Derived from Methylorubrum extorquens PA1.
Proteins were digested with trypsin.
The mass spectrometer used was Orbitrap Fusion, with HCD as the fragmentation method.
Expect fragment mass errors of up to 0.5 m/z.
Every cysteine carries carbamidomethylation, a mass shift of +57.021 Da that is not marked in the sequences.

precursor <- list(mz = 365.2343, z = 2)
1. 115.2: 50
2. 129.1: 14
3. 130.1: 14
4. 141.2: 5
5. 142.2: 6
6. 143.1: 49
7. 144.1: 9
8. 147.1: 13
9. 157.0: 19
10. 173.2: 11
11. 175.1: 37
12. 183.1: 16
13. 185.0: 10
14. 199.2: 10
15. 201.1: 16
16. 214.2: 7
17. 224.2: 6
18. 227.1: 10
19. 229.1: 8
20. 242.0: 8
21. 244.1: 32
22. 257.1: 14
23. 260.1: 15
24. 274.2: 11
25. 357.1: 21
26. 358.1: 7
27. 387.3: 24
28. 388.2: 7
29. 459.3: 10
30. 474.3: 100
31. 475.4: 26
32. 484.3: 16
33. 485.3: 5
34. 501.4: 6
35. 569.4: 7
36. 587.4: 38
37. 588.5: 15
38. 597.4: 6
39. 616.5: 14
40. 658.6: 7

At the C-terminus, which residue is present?
Arginine (R)

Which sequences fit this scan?
AALSIVR
Reliability: firm, 99%

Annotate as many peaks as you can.
115.2 a(2)
143.1 b(2)
157.0 y(1)-H2O
175.1 y(1)
257.1 y(2)-NH3
274.2 y(2)
387.3 y(3)
388.2 y(3) M+1
474.3 y(4)
475.4 y(4) M+1
569.4 y(5)-H2O
587.4 y(5)
588.5 y(5) M+1

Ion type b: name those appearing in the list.
b2.

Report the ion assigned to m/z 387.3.
The annotation at m/z 387.3 is y(3), which stands for the last 3 residues (IVR), charge 1+.